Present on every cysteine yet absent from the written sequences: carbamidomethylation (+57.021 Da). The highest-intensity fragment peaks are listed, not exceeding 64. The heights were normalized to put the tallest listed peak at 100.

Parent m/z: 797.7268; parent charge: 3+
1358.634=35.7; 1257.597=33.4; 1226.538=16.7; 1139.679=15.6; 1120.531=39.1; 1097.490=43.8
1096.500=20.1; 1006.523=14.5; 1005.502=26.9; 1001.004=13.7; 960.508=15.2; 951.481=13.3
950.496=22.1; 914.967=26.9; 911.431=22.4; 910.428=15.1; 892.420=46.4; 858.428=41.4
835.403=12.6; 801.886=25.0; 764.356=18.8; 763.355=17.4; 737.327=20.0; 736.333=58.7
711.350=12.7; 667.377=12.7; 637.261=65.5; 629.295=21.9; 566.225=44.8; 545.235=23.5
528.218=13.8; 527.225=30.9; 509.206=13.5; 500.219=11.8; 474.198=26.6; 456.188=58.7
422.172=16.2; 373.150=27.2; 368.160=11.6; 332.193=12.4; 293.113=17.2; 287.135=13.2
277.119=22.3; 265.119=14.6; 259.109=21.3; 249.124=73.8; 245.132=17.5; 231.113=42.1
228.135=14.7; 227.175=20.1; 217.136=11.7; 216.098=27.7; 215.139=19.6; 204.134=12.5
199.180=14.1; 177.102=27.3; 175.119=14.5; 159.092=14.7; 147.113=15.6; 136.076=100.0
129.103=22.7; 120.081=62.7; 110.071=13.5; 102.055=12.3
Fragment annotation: 147.113 is y1 +K | 422.172 is y3 +CD | 509.206 is y4 +S | 566.225 is y5 +G | 637.261 is y6 +A | 736.333 is y7 +V | 835.403 is y8 +V | 892.420 is y9 +G | 1005.502 is y10 +L | 1120.531 is y11 +D | 1257.597 is y12 +H | 629.295 is y12++ | 1358.634 is y13 +T | 801.886 is y15++ +MI | 858.428 is y16++ +I | 914.967 is y17++ +I | 950.496 is y18++ +A | 1001.004 is y19++ +T | 277.119 is b2 +EF | 129.103 is y1-H2O | 259.109 is b2-H2O | 373.150 is b3-H2O | 474.198 is b4-H2O | 545.235 is b5-H2O | 102.055 is a1 | 249.124 is a2 | 199.180 is int(II-CO) | 215.139 is int(IT) | 216.098 is int(NT) | 217.136 is int(IM-CO) | 227.175 is int(II) | 228.135 is int(VAG) | 245.132 is int(IM) | 287.135 is int(NTA) | 110.071 is imm. H | 120.081 is imm. F
Plausible peptides:
1. EFNTAIIMITHDLGVVAGSCDK (99%)
PTMs: only the fixed ones | Formula: C103H167N27O34S2 | Monoisotopic mass: 2390.1610 Da | Explained intensity: 61% | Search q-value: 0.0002 | Taxon: Vibrio cholerae

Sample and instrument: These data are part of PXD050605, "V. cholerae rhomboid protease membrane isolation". Sample origin: Vibrio cholerae O1 biovar El Tor str. N16961. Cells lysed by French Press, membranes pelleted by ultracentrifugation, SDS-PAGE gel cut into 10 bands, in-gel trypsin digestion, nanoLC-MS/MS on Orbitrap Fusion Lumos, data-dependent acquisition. Sample conditions: strain: N16961; material: membrane fraction; fraction: gel band 10. Digestion protease: trypsin. Mass spectrometer: Orbitrap Fusion Lumos.